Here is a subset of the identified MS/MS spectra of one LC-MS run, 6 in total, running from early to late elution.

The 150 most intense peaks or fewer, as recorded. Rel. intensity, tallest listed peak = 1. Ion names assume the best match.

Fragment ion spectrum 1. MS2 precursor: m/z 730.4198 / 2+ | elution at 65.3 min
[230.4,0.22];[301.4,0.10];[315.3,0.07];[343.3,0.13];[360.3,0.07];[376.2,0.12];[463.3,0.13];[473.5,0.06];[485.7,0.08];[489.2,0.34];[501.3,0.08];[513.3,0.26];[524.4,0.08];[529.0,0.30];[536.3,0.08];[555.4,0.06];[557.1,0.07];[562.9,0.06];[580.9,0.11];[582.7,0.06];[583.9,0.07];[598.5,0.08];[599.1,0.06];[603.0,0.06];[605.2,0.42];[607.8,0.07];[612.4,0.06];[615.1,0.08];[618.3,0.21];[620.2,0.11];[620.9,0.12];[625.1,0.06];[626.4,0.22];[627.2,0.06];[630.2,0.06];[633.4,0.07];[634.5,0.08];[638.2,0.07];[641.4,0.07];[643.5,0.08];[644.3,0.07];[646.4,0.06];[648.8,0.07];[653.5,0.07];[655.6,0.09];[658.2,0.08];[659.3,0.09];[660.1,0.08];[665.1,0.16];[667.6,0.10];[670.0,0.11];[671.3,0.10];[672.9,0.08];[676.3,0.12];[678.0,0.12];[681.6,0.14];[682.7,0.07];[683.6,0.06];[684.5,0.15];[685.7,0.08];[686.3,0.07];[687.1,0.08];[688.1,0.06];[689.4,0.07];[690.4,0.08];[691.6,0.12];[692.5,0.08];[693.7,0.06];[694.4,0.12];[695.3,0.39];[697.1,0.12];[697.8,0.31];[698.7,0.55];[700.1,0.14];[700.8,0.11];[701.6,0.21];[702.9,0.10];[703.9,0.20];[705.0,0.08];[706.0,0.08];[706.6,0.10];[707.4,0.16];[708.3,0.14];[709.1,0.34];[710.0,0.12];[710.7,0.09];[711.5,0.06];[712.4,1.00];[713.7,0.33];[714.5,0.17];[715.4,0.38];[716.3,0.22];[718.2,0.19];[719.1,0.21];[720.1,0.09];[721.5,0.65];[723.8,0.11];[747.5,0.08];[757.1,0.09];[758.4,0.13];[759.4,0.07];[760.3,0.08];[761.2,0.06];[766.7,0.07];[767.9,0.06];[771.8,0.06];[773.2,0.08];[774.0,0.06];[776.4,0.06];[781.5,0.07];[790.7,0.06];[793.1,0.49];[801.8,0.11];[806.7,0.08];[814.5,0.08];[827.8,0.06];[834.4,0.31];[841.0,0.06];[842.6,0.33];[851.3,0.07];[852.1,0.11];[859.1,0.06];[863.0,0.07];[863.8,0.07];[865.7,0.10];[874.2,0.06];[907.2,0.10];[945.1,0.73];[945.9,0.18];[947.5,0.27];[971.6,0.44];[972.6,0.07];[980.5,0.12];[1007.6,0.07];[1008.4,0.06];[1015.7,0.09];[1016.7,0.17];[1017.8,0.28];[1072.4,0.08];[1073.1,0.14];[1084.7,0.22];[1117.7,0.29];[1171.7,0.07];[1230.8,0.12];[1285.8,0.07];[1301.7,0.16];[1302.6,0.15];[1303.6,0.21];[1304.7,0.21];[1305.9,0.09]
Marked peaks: y4 at 376.2; y5 at 489.2; y6 at 618.3; y7 at 747.5; y8 at 834.4; y9 at 947.5; y10 at 1117.7; b1 at 343.3; b2 at 513.3; b3 at 626.4; b4 at 713.7; b5 at 842.6; b6 at 971.6; b7 at 1084.7; b8 at 1171.7; b10 at 1285.8; a1 at 315.3; a3 at 598.5; p-H2O²⁺ at 721.5; b6 13C at 972.6
Rank 1: [TMT6plex]-LK[Acetyl]LSEELSGGR
Confidence: very high, 99%
Other contenders: none
Formula: C60[13C]4H111N16[15N]O21; Monoisotopic mass: 1458.8245 Da; Precursor mass error: +0.4 ppm; Matched intensity: 21%; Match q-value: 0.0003

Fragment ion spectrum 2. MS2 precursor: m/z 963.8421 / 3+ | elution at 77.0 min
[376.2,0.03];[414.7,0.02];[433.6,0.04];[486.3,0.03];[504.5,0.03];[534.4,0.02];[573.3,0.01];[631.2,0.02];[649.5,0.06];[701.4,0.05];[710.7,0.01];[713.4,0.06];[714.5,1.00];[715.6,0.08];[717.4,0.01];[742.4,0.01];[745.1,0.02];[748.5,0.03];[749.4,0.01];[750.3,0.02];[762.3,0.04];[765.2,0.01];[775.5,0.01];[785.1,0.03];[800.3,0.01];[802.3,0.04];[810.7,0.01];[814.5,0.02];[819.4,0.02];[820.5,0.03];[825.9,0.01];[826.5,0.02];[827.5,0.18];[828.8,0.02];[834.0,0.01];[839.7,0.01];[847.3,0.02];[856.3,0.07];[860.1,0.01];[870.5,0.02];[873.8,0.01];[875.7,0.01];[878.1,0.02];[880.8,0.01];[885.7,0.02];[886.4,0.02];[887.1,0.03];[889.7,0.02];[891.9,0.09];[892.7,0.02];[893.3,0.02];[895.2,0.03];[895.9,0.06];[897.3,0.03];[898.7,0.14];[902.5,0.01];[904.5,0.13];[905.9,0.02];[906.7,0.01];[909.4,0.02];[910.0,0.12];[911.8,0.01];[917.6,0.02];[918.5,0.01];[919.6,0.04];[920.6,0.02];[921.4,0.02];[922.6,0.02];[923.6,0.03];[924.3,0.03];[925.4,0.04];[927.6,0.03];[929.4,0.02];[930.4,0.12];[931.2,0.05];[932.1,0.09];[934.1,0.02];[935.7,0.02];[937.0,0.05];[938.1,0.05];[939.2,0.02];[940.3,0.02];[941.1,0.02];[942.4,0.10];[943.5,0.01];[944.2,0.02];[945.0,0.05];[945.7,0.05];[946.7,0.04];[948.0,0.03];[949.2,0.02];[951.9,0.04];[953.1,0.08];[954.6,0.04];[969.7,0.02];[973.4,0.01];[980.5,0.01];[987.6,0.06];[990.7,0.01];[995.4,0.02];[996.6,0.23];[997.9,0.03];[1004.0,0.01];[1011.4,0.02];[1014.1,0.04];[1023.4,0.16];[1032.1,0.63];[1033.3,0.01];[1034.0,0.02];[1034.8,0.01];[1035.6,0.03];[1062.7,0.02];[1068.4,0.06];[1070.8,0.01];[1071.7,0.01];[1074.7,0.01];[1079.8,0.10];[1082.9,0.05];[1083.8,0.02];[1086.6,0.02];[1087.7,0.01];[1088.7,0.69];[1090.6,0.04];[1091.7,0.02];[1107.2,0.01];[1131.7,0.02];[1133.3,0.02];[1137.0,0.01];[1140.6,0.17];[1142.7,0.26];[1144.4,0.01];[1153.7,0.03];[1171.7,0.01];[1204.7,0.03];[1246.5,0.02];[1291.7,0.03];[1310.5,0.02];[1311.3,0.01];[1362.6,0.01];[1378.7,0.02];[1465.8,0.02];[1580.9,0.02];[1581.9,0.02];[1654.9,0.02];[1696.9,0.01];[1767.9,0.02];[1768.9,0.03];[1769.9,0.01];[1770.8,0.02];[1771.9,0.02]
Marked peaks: y1 at 376.2; y4 at 714.5; y5 at 827.5; y6 at 898.7; y8 at 1082.9; b3 at 486.3; b5 at 701.4; b7 at 930.4; b8 at 1090.6; b9 at 1204.7; b10 at 1291.7; b15²⁺ at 904.5; b17²⁺ at 996.6; b18²⁺ at 1032.1; b19²⁺ at 1088.7; b19-H2O²⁺ at 1079.8; y15-H2O²⁺ or y15-NH3²⁺ at 891.9; b18-H2O²⁺ or b18-NH3²⁺ at 1023.4; y4 13C at 715.6; y8 13C at 1083.8; b8 13C at 1091.7
Rank 1: [TMT6plex]-GQASQTQC[Carbamidomethyl]NSSSDGK[Acetyl]LAAIPLQK[TMT6plex]
Confidence: very high, 99%
Other contenders: none
Formula: C115[13C]8H207N33[15N]2O42S; Monoisotopic mass: 2888.5068 Da; Precursor mass error: -0.8 ppm; Matched intensity: 51%; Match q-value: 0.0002

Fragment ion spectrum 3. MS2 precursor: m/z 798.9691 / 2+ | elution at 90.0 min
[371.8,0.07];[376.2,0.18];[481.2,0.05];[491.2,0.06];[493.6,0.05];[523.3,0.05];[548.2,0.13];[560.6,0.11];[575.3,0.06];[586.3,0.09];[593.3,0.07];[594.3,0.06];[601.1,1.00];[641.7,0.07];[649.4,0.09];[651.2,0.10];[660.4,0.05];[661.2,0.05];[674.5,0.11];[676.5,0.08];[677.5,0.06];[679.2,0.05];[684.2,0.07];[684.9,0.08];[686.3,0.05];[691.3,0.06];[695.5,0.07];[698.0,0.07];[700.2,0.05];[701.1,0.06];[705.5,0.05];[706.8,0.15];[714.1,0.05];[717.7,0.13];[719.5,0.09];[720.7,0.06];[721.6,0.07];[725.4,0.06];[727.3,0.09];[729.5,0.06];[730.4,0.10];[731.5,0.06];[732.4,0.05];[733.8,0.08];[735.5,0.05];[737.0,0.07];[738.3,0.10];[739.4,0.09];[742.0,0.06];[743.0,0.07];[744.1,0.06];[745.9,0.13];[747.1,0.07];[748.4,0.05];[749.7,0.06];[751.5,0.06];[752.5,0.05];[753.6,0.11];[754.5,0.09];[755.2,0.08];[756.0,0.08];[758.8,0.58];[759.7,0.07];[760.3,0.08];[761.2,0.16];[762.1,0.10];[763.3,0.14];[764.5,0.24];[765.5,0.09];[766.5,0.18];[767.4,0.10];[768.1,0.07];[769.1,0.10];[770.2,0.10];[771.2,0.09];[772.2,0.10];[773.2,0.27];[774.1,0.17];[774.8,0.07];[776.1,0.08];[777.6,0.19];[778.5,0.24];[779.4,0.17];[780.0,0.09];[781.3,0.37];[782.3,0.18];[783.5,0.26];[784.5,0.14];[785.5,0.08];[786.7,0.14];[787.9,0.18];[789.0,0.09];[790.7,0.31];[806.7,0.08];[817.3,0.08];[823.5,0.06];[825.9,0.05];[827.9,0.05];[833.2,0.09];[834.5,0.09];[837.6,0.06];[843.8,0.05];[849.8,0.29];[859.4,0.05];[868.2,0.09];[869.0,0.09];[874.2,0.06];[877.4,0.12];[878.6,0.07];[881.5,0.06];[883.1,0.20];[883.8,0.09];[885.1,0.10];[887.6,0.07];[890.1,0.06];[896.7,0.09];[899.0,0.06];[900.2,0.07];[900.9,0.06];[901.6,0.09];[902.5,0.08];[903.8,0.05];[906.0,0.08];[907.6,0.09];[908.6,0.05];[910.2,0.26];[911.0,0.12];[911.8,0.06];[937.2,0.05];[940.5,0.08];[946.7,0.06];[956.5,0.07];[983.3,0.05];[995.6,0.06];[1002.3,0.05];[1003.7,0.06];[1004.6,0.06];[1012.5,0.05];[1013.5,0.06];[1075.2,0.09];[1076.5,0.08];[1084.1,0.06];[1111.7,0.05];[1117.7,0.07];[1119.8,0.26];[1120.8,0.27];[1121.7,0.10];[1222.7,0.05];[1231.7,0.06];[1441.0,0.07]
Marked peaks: y1 at 376.2; y2 at 523.3; y3 at 686.3; y6 at 1003.7; b2 at 481.2; b5 at 764.5; b5 13C at 765.5
Rank 1: [TMT6plex]-HNLGIFYFK[TMT6plex]
Confidence: high, 90%
Other contenders: none
Formula: C73[13C]8H119N15[15N]2O16; Monoisotopic mass: 1595.9230 Da; Precursor mass error: +0.4 ppm; Matched intensity: 5%; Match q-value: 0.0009

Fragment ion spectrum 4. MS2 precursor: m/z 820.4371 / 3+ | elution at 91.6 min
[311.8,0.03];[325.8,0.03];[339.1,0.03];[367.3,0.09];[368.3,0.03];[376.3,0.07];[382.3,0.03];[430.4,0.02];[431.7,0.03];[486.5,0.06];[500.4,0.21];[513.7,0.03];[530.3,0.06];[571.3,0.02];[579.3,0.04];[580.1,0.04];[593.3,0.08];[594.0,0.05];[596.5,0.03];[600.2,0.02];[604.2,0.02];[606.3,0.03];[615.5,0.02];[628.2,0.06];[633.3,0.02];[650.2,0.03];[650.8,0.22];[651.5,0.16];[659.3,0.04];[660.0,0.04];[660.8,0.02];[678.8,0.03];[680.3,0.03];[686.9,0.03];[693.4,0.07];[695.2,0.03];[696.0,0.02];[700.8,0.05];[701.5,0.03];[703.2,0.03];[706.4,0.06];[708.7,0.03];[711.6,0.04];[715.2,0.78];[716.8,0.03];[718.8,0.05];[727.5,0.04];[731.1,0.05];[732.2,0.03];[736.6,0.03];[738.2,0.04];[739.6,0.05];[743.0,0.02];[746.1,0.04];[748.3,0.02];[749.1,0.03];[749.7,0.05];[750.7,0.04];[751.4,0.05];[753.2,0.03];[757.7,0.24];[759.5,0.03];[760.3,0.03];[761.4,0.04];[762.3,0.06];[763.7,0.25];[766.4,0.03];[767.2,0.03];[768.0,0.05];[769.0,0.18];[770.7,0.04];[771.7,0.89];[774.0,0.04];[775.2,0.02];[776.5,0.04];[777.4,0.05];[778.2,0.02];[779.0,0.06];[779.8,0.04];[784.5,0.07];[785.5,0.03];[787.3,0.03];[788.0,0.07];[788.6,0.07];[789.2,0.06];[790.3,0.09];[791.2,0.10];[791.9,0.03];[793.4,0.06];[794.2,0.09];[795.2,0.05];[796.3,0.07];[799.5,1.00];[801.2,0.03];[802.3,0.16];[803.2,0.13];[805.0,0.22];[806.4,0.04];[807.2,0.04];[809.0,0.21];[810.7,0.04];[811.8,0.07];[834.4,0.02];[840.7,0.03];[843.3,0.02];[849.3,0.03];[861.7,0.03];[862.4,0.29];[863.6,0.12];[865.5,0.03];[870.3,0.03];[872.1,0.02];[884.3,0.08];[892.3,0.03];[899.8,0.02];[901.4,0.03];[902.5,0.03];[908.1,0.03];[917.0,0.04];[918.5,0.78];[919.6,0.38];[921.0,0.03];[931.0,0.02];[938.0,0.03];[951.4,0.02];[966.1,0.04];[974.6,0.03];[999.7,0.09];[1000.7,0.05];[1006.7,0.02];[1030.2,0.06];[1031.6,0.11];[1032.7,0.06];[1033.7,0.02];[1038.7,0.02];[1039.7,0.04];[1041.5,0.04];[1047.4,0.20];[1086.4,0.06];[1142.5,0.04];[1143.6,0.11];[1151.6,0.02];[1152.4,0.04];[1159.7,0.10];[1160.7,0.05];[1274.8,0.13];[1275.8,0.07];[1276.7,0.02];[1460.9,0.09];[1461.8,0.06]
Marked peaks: y7 at 918.5; y8 at 1031.6; y9 at 1159.7; y10 at 1274.8; y11 at 1460.9; y12²⁺ at 799.5; y16²⁺ at 1047.4; b1 at 367.3; b4 at 763.7; b5 at 862.4; b6 at 999.7; b6²⁺ at 500.4; b7²⁺ at 593.3; b8²⁺ at 650.8; b9²⁺ at 715.2; b10²⁺ at 771.7; b16²⁺ at 1143.6; b1 13C at 368.3; y7 13C at 919.6; b6 13C at 1000.7; y8 13C at 1032.7; y9 13C at 1160.7; y10 13C at 1275.8; y11 13C at 1461.8
Rank 1: [TMT6plex]-HPWIVHWDQLPQYQLNR
Confidence: very high, 99%
Other contenders: none
Formula: C113[13C]4H168N31[15N]O27; Monoisotopic mass: 2458.2861 Da; Precursor mass error: +1.4 ppm; Matched intensity: 50%; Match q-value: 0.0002

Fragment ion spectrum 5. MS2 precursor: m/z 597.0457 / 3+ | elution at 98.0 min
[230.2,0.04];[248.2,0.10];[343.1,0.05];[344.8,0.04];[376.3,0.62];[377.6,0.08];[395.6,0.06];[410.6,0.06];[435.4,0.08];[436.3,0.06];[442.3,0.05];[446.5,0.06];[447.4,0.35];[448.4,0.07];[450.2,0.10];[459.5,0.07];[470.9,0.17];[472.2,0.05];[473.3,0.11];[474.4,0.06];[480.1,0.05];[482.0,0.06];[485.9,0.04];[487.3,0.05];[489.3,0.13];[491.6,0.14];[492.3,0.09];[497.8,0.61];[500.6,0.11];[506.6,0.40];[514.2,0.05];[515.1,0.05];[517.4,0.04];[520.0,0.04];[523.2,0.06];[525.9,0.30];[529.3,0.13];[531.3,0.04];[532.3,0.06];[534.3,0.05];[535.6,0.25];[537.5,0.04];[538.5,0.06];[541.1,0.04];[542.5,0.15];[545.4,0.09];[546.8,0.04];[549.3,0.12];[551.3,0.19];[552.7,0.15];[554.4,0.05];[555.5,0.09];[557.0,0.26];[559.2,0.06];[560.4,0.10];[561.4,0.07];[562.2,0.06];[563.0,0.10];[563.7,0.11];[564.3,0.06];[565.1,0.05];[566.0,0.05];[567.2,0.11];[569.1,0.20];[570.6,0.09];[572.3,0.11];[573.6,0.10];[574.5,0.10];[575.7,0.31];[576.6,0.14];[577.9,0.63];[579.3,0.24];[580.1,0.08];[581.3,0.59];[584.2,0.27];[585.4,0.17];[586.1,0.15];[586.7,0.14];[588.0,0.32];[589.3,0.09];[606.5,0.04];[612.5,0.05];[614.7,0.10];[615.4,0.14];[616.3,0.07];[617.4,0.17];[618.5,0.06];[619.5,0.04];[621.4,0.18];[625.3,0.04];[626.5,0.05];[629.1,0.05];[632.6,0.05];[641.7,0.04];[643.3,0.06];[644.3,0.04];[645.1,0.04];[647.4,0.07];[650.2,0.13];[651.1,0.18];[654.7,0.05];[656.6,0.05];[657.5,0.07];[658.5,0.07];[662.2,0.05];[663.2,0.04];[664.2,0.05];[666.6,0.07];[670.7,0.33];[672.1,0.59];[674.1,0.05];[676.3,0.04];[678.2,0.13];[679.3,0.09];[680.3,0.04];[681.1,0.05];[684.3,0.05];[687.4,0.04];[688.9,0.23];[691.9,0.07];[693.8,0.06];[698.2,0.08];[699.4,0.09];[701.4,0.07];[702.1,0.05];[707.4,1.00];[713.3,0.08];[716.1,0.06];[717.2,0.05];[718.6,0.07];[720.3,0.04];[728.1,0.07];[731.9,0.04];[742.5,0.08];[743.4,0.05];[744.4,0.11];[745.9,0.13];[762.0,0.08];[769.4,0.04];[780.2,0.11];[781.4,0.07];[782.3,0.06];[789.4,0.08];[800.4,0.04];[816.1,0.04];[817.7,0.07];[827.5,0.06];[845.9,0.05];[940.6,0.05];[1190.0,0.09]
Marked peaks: y1 at 376.3; y2 at 447.4; y3 at 617.4; b3 at 517.4; b9²⁺ at 551.3; b10²⁺ at 586.7; b11²⁺ at 672.1; b12²⁺ at 707.4; b10-H2O²⁺ at 577.9; a3 at 489.3; a4 at 560.4; y2 13C at 448.4; y3 13C at 618.5
Rank 1: [TMT6plex]-VSTAVLSITAK[Acetyl]AK[TMT6plex]
Confidence: very high, 98%
Other contenders: none
Formula: C75[13C]8H147N17[15N]2O23; Monoisotopic mass: 1788.1126 Da; Precursor mass error: +1.5 ppm; Matched intensity: 23%; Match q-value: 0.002

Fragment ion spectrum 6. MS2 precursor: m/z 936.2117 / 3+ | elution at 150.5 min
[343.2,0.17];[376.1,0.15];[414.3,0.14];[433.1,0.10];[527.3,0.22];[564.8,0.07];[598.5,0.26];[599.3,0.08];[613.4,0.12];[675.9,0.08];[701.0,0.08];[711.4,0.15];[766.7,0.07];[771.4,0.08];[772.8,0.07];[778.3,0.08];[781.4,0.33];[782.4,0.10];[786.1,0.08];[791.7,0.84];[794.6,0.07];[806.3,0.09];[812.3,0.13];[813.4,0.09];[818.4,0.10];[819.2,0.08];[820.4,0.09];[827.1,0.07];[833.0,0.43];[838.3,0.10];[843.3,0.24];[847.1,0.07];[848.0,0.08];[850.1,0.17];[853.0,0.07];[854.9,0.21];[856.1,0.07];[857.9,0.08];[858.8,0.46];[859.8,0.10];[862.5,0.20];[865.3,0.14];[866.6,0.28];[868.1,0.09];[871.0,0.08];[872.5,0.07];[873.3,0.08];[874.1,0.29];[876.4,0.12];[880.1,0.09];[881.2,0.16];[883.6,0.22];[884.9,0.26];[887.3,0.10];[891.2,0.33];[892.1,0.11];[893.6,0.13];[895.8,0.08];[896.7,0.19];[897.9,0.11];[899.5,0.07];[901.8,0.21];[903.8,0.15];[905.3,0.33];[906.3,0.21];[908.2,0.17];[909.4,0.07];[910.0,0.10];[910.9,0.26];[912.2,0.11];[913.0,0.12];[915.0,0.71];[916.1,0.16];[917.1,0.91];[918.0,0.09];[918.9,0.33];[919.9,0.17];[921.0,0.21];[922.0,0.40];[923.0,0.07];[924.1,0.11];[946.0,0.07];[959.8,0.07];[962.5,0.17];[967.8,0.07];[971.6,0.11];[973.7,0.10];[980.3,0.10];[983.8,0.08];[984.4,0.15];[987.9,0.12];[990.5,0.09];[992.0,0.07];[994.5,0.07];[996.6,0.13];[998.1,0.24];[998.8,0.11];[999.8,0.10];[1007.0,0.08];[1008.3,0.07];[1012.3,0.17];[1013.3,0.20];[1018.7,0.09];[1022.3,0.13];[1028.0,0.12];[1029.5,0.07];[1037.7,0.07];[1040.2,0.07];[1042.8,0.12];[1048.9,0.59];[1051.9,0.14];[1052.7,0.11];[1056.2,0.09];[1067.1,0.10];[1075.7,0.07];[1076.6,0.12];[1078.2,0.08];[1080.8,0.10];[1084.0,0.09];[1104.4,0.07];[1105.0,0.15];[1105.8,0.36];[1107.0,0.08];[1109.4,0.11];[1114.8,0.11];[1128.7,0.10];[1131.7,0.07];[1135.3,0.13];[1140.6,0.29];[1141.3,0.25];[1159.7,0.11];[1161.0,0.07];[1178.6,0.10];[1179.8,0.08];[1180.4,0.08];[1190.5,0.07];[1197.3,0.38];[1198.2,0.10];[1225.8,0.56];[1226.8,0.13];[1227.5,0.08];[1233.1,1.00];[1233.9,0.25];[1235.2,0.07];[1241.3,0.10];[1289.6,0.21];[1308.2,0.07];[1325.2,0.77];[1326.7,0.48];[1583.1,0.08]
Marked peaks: y12 at 1128.7; y12²⁺ at 564.8; y13 at 1225.8; y13²⁺ at 613.4; y18²⁺ at 862.5; y20²⁺ at 962.5; y21²⁺ at 998.1; y22²⁺ at 1048.9; y24²⁺ at 1140.6; y25²⁺ at 1197.3; y26²⁺ at 1233.1; b1 at 343.2; b2 at 414.3; b3 at 527.3; b4 at 598.5; b5 at 711.4; b7 at 883.6; b8 at 996.6; b14²⁺ at 791.7; b22²⁺ at 1161.0; b6-H2O at 794.6; b4 13C at 599.3; y13 13C at 1226.8
Rank 1: [TMT6plex]-IALALTAISLGTARPPPSMSAAGLAAR
Confidence: high, 90%
Other contenders: none
Formula: C121[13C]4H217N34[15N]O35S; Monoisotopic mass: 2805.6102 Da; Precursor mass error: +1.1 ppm; Matched intensity: 25%; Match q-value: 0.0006

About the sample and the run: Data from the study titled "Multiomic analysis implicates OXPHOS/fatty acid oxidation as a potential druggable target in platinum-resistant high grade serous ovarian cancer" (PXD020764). Source species: Homo sapiens. The sample was digested using trypsin. The spectra come from Orbitrap Fusion, and fragmentation was by CID. Fragment m/z values are accurate only to about 0.5.